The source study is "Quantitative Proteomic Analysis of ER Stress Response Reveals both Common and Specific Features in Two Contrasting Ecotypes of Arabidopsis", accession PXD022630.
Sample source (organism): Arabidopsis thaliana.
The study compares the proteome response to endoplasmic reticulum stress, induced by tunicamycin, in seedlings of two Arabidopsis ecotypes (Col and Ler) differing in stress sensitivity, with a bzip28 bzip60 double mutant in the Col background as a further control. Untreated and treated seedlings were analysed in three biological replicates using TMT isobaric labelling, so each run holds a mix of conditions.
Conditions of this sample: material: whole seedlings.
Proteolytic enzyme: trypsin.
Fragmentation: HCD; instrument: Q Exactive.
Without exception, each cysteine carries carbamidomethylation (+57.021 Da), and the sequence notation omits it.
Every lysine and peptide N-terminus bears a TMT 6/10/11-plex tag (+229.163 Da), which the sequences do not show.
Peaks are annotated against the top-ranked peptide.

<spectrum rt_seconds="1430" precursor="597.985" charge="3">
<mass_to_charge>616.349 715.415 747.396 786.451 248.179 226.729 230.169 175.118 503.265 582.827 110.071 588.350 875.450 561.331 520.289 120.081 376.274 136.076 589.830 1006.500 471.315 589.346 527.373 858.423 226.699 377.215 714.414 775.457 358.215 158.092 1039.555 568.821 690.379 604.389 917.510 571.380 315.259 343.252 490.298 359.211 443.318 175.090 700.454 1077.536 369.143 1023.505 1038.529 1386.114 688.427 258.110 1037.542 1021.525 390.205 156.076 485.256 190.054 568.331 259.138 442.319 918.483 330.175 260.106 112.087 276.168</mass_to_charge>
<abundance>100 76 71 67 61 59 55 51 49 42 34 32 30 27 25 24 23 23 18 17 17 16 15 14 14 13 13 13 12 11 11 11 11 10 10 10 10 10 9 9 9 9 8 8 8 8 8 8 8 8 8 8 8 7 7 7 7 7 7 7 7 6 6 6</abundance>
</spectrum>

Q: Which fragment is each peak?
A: {"y1": 175.118, "y2": 276.168, "y3": 377.215, "y4": 490.298, "y5": 561.331, "y6": 690.379, "y7": 747.396, "y8": 875.450, "y9": 1006.500, "y10": 1077.536, "b1": 359.211, "b3": 503.265, "b4": 616.349, "b5": 715.415, "b6": 786.451, "b7": 917.510, "y1-17": 158.092, "y2-17": 259.138, "y8-17": 858.423, "b3-18": 485.256, "a4": 588.350, "int(GEA)": 258.110, "int(MQ)": 260.106, "imm(R-17)": 112.087, "cleaved tag": 230.169, "a4 isotope": 589.346}

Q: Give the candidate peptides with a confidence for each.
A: EGSIVAMQGEALTTR
Est. probability: 0.99